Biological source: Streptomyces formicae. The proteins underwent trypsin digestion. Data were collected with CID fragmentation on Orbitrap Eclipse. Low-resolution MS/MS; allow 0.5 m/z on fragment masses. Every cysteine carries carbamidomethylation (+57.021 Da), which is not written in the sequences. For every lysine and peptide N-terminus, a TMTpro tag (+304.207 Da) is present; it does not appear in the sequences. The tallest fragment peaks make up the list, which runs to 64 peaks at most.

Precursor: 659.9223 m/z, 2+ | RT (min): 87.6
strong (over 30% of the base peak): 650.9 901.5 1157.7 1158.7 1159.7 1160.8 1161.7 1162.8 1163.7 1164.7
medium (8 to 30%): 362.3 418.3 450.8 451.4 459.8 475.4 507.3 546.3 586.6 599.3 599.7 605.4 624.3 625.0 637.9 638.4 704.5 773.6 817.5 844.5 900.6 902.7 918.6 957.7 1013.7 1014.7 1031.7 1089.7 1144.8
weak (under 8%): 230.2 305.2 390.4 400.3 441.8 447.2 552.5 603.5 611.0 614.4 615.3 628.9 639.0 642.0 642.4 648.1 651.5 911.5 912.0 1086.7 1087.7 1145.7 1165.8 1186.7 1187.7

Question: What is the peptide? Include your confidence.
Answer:
#1 GLAGTLTLLR, very high

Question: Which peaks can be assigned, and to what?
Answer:
m/z 362.3: b1
m/z 447.2: a2
m/z 475.4: b2
m/z 546.3: b3
m/z 603.5: b4
m/z 615.3: y5
m/z 650.9: p-H2O++
m/z 704.5: b5
m/z 773.6: y7
m/z 817.5: b6
m/z 844.5: y8
m/z 900.6: b7-H2O
m/z 918.6: b7
m/z 957.7: y9
m/z 1013.7: b8-H2O
m/z 1031.7: b8
m/z 1144.8: b9
m/z 1145.7: b9 iso1

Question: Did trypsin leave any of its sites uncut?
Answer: It has none.

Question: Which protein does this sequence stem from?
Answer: Putative regulatory protein (KY5_2088c, A0A291Q6H1), residues 67 to 76.

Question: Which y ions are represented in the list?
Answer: y5, y7, y8 and y9.

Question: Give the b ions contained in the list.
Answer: b1, b2, b3, b4, b5, b6, b7, b8 and b9.